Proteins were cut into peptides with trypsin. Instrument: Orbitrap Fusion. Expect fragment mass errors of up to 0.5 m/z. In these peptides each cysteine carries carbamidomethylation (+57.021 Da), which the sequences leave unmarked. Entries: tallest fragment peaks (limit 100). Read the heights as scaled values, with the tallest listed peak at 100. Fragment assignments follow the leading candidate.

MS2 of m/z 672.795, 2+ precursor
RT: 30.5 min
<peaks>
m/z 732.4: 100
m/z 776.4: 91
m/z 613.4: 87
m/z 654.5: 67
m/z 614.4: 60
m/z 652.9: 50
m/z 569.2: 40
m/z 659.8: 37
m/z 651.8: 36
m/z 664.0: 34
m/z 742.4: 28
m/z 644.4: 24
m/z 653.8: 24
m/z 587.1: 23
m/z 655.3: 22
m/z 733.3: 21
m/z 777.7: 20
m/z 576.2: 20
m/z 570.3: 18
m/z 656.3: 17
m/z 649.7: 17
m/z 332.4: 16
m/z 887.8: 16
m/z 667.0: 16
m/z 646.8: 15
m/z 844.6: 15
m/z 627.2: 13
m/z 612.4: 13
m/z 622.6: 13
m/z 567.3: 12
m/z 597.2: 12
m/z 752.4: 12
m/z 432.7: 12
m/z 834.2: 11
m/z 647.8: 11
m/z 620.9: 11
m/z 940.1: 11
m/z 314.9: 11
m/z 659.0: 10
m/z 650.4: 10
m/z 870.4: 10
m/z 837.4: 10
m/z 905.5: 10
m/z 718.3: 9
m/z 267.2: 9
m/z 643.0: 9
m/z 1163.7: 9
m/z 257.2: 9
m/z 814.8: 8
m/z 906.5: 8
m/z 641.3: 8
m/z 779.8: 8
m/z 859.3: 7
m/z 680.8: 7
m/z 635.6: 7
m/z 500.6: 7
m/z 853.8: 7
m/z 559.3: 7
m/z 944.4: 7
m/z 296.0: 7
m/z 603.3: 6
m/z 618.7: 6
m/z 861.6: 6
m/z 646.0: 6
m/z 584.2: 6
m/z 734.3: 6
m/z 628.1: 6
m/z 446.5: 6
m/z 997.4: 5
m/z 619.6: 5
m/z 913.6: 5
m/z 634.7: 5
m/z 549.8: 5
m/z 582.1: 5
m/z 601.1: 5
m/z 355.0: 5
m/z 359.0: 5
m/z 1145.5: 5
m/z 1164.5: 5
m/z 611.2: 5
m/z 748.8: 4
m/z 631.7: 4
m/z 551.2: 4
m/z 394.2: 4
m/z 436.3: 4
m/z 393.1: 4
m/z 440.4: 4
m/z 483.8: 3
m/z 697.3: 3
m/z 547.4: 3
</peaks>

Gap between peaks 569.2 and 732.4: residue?
gap=163.2; residue=tyrosine (Y); residue mass=163.1

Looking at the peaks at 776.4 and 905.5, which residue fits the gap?
Spacing 129.1 -> glutamate (E), residue mass 129.0.

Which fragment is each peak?
y4 569.2
y5 +Y 732.4
b5 613.4
b6 +Y 776.4
b7 +E 905.5
b9 +EE 1163.7
y4-H2O 551.2
b9-H2O 1145.5
parent-H2O^2+ 664.0
y4 iso1 570.3
y5 iso1 733.3

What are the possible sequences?
EEQLIYEEEY
Reliability: good
Next best: none close

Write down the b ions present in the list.
b5, b6, b7 and b9.

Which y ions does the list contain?
y4 and y5.